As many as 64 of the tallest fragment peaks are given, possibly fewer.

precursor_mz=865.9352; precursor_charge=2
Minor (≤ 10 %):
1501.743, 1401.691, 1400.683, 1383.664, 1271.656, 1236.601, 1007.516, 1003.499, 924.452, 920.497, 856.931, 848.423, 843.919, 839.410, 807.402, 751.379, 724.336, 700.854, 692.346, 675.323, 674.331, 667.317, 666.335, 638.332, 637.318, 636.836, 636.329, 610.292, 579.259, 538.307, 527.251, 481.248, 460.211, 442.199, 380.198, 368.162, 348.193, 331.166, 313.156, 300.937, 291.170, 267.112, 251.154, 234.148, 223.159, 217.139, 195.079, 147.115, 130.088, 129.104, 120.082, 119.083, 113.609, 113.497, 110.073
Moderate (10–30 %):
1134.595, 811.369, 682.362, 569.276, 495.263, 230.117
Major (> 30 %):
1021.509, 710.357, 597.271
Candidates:
1) TQTEHLPISGGDFGGSK, 0.99
Chemical formula: C74H115N21O27; Mass error: +16.6 ppm; Bonds covered: 15 of 16
Ion assignments: 1021.509 y11, 710.357 b6, 597.271 b5, 495.263 y5, 1134.595 y12, 230.117 b2, 682.362 a6, 811.369 y9, 569.276 a5, 692.346 b6-H2O, 348.193 y4, 856.931 prec-H2O²⁺, 1271.656 y13, 368.162 internal TEH, 251.154 internal HL, 724.336 y8, 481.248 internal TEHL, 751.379 y15²⁺, 1236.601 b12, 331.166 b3, 234.148 y2, 1003.499 y11-H2O, 291.170 y3, 579.259 b5-H2O, 110.073 imm H, 147.115 y1, 129.104 y1-H2O, 460.211 b4, 920.497 b8, 442.199 b4-H2O, 636.836 y13²⁺ iso1, 636.329 y13²⁺, 380.198 internal EHL, 1501.743 y15, 267.112 internal EH, 667.317 y7, 223.159 internal HL-CO, 313.156 b3-H2O, 924.452 y10, 610.292 y6, 130.088 y1-NH3, 120.082 imm F, 1383.664 b13, 700.854 y14²⁺, 527.251 internal PISGGD

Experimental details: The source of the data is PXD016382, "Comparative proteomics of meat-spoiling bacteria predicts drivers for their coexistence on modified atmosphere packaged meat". Sample conditions: material: bacterial cells; medium: meat simulation medium; time: exponential growth phase. Digestion protease: trypsin. Spectra were acquired by HCD fragmentation; the instrument was Q Exactive HF-X.